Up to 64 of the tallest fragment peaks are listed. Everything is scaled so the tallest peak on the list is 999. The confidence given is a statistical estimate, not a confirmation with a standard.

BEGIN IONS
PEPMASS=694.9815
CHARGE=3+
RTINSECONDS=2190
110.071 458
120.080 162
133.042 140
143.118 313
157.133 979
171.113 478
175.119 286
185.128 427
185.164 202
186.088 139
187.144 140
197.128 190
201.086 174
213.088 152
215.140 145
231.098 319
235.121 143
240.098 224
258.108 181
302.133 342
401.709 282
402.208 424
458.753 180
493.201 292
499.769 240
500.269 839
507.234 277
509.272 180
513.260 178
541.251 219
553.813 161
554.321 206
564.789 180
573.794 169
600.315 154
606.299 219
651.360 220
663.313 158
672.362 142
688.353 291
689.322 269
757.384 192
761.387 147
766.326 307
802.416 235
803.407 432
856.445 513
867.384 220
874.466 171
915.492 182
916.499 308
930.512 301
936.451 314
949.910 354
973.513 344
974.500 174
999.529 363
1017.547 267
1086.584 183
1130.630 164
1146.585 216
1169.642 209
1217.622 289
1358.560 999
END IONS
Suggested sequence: ALGQAFHPSC[Carbamidomethyl]FTC[Carbamidomethyl]VTC[Carbamidomethyl]AR (0.90)
Modified residues: carbamidomethylation on C10, carbamidomethylation on C13 and carbamidomethylation on C16
Chemical formula: C88H135N27O26S3
Calculated mass: 2081.9234 Da
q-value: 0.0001
From protein: Filamin-binding LIM protein 1 (FBLIM1, Q1JQB5)
Protein positions: 262-279
Organism: Bos taurus
Observed mass: 2081.923 Da
Explained peaks: imm(H) = 110.07 | imm(F) = 120.08 | imm(C(cam)) = 133.04 | a2 = 157.13 | y1 = 175.12 | b2 = 185.13 | y4 = 507.23 | y5 = 606.30 | y6 = 766.33 | y7 = 867.38 | y16^2+ = 949.91 | y11 = 1358.56

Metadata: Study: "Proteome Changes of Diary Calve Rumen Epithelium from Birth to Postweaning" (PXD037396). The sample was prepared from Bos taurus. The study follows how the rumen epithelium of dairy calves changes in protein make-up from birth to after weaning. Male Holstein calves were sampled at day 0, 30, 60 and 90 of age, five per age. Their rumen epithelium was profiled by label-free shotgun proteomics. Experimental condition: strain: Holstein; material: rumen epithelium. Protease for the digest: trypsin. Recorded with HCD fragmentation (instrument: Q Exactive HF).